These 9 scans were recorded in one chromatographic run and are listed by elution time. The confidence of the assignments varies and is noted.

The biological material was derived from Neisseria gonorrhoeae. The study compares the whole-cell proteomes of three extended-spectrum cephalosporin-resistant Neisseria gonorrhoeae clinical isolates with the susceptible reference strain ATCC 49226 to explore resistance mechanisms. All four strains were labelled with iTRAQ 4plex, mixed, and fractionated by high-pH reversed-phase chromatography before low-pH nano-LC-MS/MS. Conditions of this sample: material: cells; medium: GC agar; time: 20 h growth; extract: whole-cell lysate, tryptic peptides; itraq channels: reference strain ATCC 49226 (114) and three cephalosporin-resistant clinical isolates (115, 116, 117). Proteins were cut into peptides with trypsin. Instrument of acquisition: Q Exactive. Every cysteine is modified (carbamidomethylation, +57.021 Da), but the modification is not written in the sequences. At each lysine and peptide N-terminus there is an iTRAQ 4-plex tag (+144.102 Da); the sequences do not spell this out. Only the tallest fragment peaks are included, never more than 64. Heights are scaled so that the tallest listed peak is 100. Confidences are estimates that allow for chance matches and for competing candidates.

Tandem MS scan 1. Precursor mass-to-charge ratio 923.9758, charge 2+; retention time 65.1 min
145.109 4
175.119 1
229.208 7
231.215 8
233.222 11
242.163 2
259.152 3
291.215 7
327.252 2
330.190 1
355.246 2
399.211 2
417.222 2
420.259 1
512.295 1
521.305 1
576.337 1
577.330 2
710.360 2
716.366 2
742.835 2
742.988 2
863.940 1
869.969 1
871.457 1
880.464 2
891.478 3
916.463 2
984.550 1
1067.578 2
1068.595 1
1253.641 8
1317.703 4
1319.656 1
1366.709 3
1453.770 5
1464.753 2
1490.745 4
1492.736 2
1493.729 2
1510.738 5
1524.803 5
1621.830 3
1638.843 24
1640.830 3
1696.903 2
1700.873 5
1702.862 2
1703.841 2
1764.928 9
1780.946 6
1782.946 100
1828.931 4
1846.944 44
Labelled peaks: no ion series assigned
Sequences that fit: unassigned

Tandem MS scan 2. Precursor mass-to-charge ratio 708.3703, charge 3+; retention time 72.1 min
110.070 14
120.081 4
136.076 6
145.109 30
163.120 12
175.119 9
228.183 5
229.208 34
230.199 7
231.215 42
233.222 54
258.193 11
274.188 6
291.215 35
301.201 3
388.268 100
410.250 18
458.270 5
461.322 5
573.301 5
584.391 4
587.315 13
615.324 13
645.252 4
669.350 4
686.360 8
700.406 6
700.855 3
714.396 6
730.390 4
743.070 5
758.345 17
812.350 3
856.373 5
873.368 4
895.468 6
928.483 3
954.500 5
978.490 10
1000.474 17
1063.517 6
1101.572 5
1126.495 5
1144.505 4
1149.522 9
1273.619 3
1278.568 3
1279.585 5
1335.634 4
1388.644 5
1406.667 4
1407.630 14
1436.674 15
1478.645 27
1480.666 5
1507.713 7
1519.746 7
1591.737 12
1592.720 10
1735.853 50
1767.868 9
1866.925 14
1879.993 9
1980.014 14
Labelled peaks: no ion series assigned
Sequences that fit: unidentified

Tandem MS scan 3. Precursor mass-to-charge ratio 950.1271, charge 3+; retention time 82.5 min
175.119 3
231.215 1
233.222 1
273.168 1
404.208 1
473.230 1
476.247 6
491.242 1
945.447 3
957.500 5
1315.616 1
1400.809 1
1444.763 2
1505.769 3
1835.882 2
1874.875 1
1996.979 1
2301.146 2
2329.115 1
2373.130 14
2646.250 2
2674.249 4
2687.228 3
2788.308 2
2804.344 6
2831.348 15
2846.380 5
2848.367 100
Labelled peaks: 175.119 [y1], 273.168 [b2], 404.208 [b3], 473.230 [b4-18], 476.247 [y4], 491.242 [b4], 957.500 [y9], 1315.616 [y24-17(2+)], 1505.769 [y14], 1996.979 [y18], 2373.130 [b21], 2646.250 [a24], 2674.249 [b24], 2848.367 [precursor]
Sequences that fit:
1. GAMSPLENFTEGSTFRPVIGDTAER and a sodium ion in place of a proton (+21.982 Da), position not fixed by the fragments (confidence 40%)

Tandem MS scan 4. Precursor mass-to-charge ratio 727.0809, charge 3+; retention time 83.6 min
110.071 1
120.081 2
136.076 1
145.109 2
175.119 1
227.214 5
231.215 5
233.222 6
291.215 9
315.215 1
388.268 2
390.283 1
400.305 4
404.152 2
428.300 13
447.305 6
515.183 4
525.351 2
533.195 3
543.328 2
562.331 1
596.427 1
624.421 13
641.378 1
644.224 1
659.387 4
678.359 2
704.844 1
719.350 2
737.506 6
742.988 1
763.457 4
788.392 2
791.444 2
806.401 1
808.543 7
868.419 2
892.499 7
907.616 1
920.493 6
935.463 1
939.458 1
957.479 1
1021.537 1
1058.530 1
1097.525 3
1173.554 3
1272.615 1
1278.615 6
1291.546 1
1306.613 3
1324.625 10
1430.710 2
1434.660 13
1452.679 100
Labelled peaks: 145.109 [intact tag], 291.215 [y1], 315.215 [b2], 390.283 [y2], 400.305 [a3], 428.300 [b3], 447.305 [y3], 525.351 [b4], 562.331 [y4], 596.427 [a5], 624.421 [b5], 641.378 [y5-18], 659.387 [y5], 737.506 [b6], 808.543 [b7], 907.616 [b8], 939.458 [y8-18], 957.479 [y8], 1058.530 [y9], 1173.554 [y10], 1272.615 [y11]
Sequences that fit:
1. LGIPVIAVVDTN[Ammonia-loss]NSPDGVK (confidence 35%)
2. LGIPVIAVVDTNN[Ammonia-loss]SPDGVK (confidence 35%)

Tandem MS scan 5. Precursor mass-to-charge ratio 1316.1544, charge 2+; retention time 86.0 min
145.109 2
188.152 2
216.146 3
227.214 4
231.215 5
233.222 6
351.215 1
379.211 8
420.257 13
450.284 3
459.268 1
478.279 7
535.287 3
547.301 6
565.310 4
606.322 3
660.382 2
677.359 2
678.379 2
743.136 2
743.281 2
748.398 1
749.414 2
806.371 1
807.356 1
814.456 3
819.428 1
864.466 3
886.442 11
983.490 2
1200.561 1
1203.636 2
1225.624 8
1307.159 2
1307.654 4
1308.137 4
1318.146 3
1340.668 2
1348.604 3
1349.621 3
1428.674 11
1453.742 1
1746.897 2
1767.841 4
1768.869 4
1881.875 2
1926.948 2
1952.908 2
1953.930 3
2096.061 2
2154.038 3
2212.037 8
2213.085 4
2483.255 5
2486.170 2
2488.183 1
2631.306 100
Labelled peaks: 145.109 [intact tag], 188.152 [a1], 216.146 [b1], 351.215 [a2], 379.211 [b2], 420.257 [y2], 450.284 [a3], 459.268 [int. ADK], 478.279 [b3], 535.287 [y3], 547.301 [b4-18], 565.310 [b4], 606.322 [y4], 660.382 [b5-18], 677.359 [y5], 748.398 [y6], 819.428 [y7], 864.466 [b7], 1225.624 [y11], 1307.159 [precursor-18(2+)], 1307.654 [precursor-17(2+)], 1340.668 [y12], 1453.742 [y13], 1767.841 [y16], 1953.930 [y18], 2154.038 [y20], 2212.037 [b21], 2631.306 [precursor]
Sequences that fit:
1. AYVSLADGQELDLEAAAAAADKE and a sodium ion in place of a proton (+21.982 Da), position not fixed by the fragments (confidence 90%)

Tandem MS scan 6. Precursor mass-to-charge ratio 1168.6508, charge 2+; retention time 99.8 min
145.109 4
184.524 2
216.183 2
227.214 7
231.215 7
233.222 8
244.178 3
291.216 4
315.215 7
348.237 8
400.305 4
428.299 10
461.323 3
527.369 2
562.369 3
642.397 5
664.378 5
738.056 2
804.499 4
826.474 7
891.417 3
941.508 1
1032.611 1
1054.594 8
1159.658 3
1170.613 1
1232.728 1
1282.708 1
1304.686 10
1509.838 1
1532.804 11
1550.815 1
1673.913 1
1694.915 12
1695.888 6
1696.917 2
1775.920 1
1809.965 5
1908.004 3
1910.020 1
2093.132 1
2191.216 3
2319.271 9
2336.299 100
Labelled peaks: no ion series assigned
Sequences that fit: no confident match

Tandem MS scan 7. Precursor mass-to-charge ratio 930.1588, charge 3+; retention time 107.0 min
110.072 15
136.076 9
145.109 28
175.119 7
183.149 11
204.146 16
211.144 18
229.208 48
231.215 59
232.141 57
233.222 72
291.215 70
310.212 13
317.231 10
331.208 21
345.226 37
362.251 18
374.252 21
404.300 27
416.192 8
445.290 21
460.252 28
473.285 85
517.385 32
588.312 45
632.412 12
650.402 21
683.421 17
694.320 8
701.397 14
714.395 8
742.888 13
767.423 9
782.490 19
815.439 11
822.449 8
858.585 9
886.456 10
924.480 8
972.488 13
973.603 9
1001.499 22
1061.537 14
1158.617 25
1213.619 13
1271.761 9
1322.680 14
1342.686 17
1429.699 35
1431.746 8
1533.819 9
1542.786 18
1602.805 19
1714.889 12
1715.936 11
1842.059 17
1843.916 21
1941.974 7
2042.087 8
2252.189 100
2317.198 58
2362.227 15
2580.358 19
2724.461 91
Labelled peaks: 136.076 [immonium Y], 145.109 [intact tag], 204.146 [a1], 232.141 [b1], 291.215 [y1], 310.212 [int. PLV], 317.231 [a2], 345.226 [b2], 374.252 [y2-64], 445.290 [a3], 473.285 [b3], 650.402 [y4-64], 683.421 [b5], 714.395 [y4], 782.490 [b6], 822.449 [y6-64], 924.480 [precursor-17(3+)], 1213.619 [y20-18(2+)], 1429.699 [y11-64], 1533.819 [b13], 1542.786 [y12-64], 1843.916 [y15-64], 2252.189 [y19-64]
Sequences that fit:
1. SIQPLVVETAISEIQQGDYLM[Oxidation]K with a sodium ion in place of a proton (+21.982 Da) (unlocalised) (confidence 40%)

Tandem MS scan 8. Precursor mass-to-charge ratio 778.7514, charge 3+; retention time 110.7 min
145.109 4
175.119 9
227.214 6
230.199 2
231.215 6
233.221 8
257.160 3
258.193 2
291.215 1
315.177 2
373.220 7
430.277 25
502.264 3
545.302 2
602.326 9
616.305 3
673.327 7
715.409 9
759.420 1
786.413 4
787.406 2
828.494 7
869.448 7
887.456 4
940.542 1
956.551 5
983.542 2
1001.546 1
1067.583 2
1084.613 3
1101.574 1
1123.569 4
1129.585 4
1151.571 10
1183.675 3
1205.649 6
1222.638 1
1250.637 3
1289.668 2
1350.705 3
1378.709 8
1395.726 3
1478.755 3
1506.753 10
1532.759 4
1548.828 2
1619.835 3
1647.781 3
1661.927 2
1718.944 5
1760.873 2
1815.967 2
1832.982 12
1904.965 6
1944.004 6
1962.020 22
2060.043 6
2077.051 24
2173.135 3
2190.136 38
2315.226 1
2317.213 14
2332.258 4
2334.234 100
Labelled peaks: 145.109 [intact tag], 175.119 [y1], 230.199 [a1], 257.160 [y2-17], 258.193 [b1], 373.220 [b2], 430.277 [y4], 502.264 [b3], 545.302 [y5], 602.326 [y6], 616.305 [b4], 673.327 [b5], 715.409 [y7], 786.413 [b6], 828.494 [y8], 869.448 [b7-18], 887.456 [b7], 956.551 [y9], 1067.583 [y10-17], 1084.613 [y10], 1123.569 [a9], 1151.571 [b9], 1183.675 [y11], 1222.638 [a10], 1250.637 [b10], 1478.755 [a12], 1506.753 [b12], 1548.828 [y14], 1619.835 [b13], 1661.927 [y15], 1718.944 [y16], 1815.967 [y17-17], 1832.982 [y17], 1904.965 [b16], 2060.043 [y19-17], 2077.051 [y19], 2334.234 [precursor]
Sequences that fit:
1. LDENGLTLEVQQLLGDGVVR and a sodium ion in place of a proton (+21.982 Da), position not fixed by the fragments (confidence 90%)

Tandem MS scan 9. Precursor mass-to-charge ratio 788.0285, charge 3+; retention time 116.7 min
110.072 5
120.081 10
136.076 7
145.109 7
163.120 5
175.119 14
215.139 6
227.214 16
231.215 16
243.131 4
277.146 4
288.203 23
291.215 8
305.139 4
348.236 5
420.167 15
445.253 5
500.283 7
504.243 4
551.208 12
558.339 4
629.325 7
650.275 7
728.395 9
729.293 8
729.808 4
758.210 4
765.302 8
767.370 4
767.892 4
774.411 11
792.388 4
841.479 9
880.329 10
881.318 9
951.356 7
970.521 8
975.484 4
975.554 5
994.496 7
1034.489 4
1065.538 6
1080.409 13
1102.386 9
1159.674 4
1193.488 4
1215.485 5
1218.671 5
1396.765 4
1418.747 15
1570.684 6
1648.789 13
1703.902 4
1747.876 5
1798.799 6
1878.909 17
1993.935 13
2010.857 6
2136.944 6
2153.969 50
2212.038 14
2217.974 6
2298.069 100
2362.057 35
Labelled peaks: 145.109 [intact tag], 175.119 [y1], 277.146 [a1], 288.203 [y2], 305.139 [b1], 420.167 [b2], 500.283 [y4-64], 551.208 [b3], 629.325 [y5-64], 650.275 [b4], 728.395 [y6-64], 765.302 [b5], 792.388 [y6], 841.479 [y7-64], 880.329 [b6], 951.356 [b7], 970.521 [y8-64], 1102.386 [b8], 1215.485 [b9], 1418.747 [y12-64], 1570.684 [b12], 1747.876 [y15-64], 1798.799 [b14], 1878.909 [y16-64], 1993.935 [y17-64], 2362.057 [precursor]
Sequences that fit:
1. CDMVDDAELLELVEM[Oxidation]EIR plus a sodium ion in place of a proton (+21.982 Da), site not determined (confidence 90%)